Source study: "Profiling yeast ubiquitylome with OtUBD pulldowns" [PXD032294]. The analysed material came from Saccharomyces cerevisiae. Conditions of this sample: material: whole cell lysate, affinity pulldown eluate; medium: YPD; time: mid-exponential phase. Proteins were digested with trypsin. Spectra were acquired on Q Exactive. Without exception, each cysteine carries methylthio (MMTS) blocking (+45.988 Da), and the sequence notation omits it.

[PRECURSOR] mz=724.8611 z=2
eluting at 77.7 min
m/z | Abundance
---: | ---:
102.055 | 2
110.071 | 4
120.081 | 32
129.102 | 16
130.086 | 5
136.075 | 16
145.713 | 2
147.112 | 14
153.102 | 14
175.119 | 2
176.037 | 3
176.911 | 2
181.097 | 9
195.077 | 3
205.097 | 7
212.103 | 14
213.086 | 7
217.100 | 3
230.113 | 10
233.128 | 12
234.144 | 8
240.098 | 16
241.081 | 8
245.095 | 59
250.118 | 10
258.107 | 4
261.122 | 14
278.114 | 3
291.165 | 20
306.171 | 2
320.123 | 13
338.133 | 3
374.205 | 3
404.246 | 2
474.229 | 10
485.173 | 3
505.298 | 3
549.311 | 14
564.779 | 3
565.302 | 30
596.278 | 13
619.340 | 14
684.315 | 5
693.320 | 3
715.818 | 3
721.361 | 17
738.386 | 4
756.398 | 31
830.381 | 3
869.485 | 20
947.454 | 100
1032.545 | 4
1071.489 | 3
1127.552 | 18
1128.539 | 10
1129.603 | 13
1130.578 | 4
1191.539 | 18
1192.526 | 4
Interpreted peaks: 110.071 = imm(H) | 120.081 = imm(F) | 129.102 = y1-H2O | 130.086 = y1-NH3 | 136.075 = imm(Y) | 147.112 = y1 | 205.097 = b2 | 234.144 = y2 | 291.165 = y3 | 320.123 = b3 | 374.205 = internal-PYL | 404.246 = y4 | 505.298 = y5 | 565.302 = y10^2 | 619.340 = y6 | 693.320 = b6 | 738.386 = y7-H2O | 756.398 = y7 | 830.381 = b7 | 869.485 = y8 | 1032.545 = y9 | 1129.603 = y10
What it could be:
- FGDPYLHNTIGSK [0.99]
Monoisotopic mass: 1447.7096 Da | Error: -1.3 ppm | Matched intensity: 39% | Protein match: Golgi to ER traffic protein 4 (GET4, Q12125) | Species: Saccharomyces cerevisiae